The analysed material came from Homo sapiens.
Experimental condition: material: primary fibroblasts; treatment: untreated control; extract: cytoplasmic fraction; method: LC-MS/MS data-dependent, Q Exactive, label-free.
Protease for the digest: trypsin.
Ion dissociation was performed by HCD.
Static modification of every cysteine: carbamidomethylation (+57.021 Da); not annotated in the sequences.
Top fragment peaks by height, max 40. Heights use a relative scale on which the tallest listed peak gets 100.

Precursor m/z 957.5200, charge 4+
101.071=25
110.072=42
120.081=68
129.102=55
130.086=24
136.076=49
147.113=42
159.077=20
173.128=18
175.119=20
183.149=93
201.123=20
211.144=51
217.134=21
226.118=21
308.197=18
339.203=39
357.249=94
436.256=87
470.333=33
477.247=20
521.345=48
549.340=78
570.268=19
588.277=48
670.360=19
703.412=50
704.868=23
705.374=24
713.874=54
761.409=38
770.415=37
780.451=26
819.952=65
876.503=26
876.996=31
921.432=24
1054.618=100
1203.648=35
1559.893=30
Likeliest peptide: LSSSFGNLDPFGTGQPLPPLQIPQQTAQHSIVLPLK picked at isotope +1 (prob. 60%); else other (prob. 40%)
Measured neutral mass: 3826.051 Da (M+1 peak)
Fragment annotation:
101.071=25 (imm. Q)
110.072=42 (imm. H)
120.081=68 (imm. F)
129.102=55 (y1-H2O)
130.086=24 (y1-NH3)
136.076=49 (none)
147.113=42 (y1)
159.077=20 (none)
173.128=18 (a2)
175.119=20 (none)
183.149=93 (none)
201.123=20 (b2)
211.144=51 (none)
217.134=21 (none)
226.118=21 (none)
308.197=18 (PLP internal)
339.203=39 (QPL internal)
357.249=94 (y3)
436.256=87 (QPLP internal)
470.333=33 (y4)
477.247=20 (none)
521.345=48 (none)
549.340=78 (PPLQI internal)
570.268=19 (none)
588.277=48 (PFGTGQ internal)
670.360=19 (none)
703.412=50 (y19+++)
704.868=23 (none)
705.374=24 (none)
713.874=54 (none)
761.409=38 (none)
770.415=37 (none)
780.451=26 (y14++)
819.952=65 (none)
876.503=26 (none)
876.996=31 (none)
921.432=24 (b9)
1054.618=100 (y19++)
1203.648=35 (none)
1559.893=30 (y14)